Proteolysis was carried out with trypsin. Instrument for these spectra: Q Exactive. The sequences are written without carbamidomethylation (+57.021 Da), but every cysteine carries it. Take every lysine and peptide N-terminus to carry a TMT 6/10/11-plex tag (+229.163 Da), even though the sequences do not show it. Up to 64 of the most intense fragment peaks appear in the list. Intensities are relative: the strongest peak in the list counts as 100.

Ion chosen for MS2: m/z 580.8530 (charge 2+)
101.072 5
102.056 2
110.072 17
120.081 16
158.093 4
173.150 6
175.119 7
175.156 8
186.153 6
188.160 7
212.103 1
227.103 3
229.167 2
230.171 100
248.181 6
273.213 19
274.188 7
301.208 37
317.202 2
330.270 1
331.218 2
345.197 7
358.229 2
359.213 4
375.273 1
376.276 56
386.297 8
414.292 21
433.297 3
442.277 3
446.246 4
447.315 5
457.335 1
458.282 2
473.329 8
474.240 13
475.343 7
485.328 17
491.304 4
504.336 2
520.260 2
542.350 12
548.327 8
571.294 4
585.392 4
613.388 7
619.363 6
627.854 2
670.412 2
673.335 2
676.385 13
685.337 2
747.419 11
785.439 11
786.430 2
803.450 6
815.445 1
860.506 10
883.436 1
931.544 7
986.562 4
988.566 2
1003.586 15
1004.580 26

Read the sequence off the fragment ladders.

The precursor at m/z 580.8530 with charge 2+ has a neutral mass of 1159.691 Da.

Take water plus a proton (19.018) as the start and read the y series from the C-terminus:
y1 376.276: +357.258 = K(+229.16)
y2 491.304: +115.028 = D
y3 548.327: +57.023 = G
y4 619.363: +71.036 = A
y5 676.385: +57.022 = G
y6 747.419: +71.034 = A
y7 860.506: +113.087 = L/I
From the final y ion to the whole peptide (MH+): 300.19 = A with the terminal +229.16

Series: b; read from: N-terminus; start: a proton (1.007):
b1 301.208: +300.201 = A with the terminal +229.16
b2 414.292: +113.084 = L/I
b3 485.328: +71.036 = A
b4 542.350: +57.022 = G
b5 613.388: +71.038 = A
b6 670.412: +57.024 = G
b7 785.439: +115.027 = D
Delta (MH+ - H2O - last b): 357.25 = K(+229.16)

Match = ALAGAGDK, mass (calc.) = 1159.697 Da. Caveat: nothing in these steps tells L from I.

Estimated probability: 0.99
Fragment ions:
230.17 whole tag
273.21 a(1)
301.21 b(1)
376.28 y(1)
386.30 a(2)
414.29 b(2)
457.34 a(3)
485.33 b(3)
491.30 y(2)
542.35 b(4)
548.33 y(3)
585.39 a(5)
613.39 b(5)
619.36 y(4)
670.41 b(6)
676.39 y(5)
747.42 y(6)
785.44 b(7)
860.51 y(7)